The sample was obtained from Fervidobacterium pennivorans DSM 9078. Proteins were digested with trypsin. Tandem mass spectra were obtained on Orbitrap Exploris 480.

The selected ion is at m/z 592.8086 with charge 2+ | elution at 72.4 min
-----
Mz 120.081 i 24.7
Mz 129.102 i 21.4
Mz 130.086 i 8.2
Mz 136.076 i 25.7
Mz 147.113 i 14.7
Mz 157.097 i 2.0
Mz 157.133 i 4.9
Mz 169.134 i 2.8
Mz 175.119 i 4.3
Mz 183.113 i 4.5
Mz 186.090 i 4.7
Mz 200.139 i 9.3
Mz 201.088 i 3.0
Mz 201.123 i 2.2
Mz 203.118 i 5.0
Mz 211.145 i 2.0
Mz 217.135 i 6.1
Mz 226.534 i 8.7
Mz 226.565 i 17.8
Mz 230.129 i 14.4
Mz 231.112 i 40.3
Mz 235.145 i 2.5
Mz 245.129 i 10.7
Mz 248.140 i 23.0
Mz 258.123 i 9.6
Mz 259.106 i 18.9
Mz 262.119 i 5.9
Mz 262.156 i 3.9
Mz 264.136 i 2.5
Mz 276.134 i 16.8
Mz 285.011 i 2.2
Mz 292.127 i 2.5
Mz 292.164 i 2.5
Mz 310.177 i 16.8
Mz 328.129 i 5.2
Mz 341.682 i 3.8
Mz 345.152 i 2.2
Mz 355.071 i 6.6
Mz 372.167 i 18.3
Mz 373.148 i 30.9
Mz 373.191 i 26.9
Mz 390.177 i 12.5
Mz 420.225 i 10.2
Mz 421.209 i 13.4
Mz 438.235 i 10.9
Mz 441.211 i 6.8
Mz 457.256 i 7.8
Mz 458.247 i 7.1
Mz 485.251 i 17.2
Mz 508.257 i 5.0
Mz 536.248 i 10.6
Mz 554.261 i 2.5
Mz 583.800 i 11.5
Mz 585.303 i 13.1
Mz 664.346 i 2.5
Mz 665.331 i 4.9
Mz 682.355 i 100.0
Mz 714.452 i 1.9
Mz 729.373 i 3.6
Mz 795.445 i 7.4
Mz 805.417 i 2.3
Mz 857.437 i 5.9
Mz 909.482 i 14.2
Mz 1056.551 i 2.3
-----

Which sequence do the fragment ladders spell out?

Precursor m/z 592.8086 at 2+ works out to 1183.603 Da neutral mass.

y ions in order from the C-terminus, measured from water plus a proton (19.018):
y1 147.113: +128.095 = K
y2 310.177: +163.064 = Y
y3 438.235: +128.058 = Q
y4 585.303: +147.068 = F
y5 682.355: +97.052 = P
y6 795.445: +113.090 = L/I
y7 909.482: +114.037 = N
y8 1056.551: +147.069 = F
Beyond the last y ion, up to the whole peptide (MH+): 128.06 = Q

The b ions, taken from the N-terminus, build up from a proton (1.007):
b2 276.134: +275.127 = possibly F + Q, or K + M(+15.99)
b3 390.177: +114.043 = N

Answer: the peptide is QFNIPFQYK, with calculated mass 1183.603 Da. Caveat: nothing in these steps tells L from I.

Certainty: 99%
Identified fragments: 120.081 is immonium F, 129.102 is y1-H2O, 130.086 is y1-NH3, 136.076 is immonium Y, 147.113 is y1, 211.145 is int IP, 217.135 is int PF-CO, 245.129 is int PF, 248.140 is a2, 258.123 is b2-H2O, 259.106 is b2-NH3, 262.119 is int FN, 264.136 is int QY-CO, 276.134 is b2, 292.127 is int QY, 292.164 is y2-H2O, 310.177 is y2, 341.682 is y5++, 372.167 is b3-H2O, 373.148 is b3-NH3, 390.177 is b3, 420.225 is y3-H2O, 421.209 is y3-NH3, 438.235 is y3, 485.251 is b4-H2O, 536.248 is int PFQY, 583.800 is precursor-H2O++, 585.303 is y4, 665.331 is y5-NH3, 682.355 is y5, 729.373 is b6-H2O, 795.445 is y6, 857.437 is b7-H2O, 909.482 is y7, 1056.551 is y8